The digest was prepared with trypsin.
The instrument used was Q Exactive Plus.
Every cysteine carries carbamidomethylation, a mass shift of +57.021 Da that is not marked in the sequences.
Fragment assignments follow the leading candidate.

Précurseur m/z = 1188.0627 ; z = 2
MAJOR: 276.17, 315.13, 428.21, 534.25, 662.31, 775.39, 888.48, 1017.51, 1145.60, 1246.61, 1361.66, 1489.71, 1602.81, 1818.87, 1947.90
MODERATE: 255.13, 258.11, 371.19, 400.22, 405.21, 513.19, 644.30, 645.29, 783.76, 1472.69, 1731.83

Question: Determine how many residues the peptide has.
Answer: Peptide length = 21 residues.

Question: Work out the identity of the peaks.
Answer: y2 at 276.17 | y3 at 405.21 | y4 at 534.25 | y5 at 662.31 | y6 at 775.39 | y7 at 888.48 | y8 at 1017.51 | y9 at 1145.60 | y10 at 1246.61 | y11 at 1361.66 | y12 at 1489.71 | y13 at 1602.81 | y14 at 1731.83 | y15 at 1818.87 | y16 at 1947.90 | b3 at 258.11 | b4 at 315.13 | b5 at 428.21 | b7 at 644.30 | y5-NH3 at 645.29 | y12-NH3 at 1472.69 | a5 at 400.22 | internal-Q[Deamidated]LQ at 371.19

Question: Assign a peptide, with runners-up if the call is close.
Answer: DAAGLESQ[Deamidated]LQDTQELLQEETR
Estimated confidence: almost certain, 99%

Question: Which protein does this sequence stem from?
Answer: Myosin-10 (Myh10, Q61879), residues 1309 to 1329.

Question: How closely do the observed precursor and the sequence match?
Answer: Calculated m/z 1188.0641 implies an error of -1.2 ppm.

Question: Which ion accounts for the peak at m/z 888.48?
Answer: At m/z 888.48: y7, corresponding to the last 7 residues (LLQEETR), charge 1+.

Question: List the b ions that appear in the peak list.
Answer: b3, b4, b5 and b7.